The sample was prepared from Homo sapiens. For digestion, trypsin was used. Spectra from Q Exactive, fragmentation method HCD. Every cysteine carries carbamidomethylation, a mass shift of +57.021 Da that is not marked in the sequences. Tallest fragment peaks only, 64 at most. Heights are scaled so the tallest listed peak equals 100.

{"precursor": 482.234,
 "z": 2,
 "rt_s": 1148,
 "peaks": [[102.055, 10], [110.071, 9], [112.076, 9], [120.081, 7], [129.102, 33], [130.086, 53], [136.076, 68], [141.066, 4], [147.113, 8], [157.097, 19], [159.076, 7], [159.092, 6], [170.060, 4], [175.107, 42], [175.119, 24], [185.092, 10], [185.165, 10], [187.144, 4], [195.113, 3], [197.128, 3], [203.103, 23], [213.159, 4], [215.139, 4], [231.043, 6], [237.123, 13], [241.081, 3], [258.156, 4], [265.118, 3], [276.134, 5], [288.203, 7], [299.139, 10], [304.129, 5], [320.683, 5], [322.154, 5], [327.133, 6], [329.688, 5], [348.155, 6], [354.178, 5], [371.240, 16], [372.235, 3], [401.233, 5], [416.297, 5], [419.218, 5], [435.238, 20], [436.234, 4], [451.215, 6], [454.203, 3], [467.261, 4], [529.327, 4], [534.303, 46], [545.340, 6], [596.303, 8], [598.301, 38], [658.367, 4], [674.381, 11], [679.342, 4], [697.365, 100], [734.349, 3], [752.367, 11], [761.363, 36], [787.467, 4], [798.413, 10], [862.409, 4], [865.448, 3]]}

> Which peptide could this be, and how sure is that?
{"TTYYIM[Oxidation]R": "very strong"}

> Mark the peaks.
m/z 175.119: y1
m/z 322.154: y2
m/z 435.238: y3
m/z 598.301: y4
m/z 761.363: y5
m/z 862.409: y6
m/z 203.103: b2
m/z 258.156: y2-CH4SO
m/z 371.240: y3-CH4SO
m/z 534.303: y4-CH4SO
m/z 697.365: y5-CH4SO
m/z 798.413: y6-CH4SO
m/z 185.092: b2-H2O
m/z 348.155: b3-H2O
m/z 175.107: a2
m/z 136.076: Imm-Y

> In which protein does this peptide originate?
Phosphoglucomutase-like protein 5 (PGM5, Q15124), residues 442 to 448.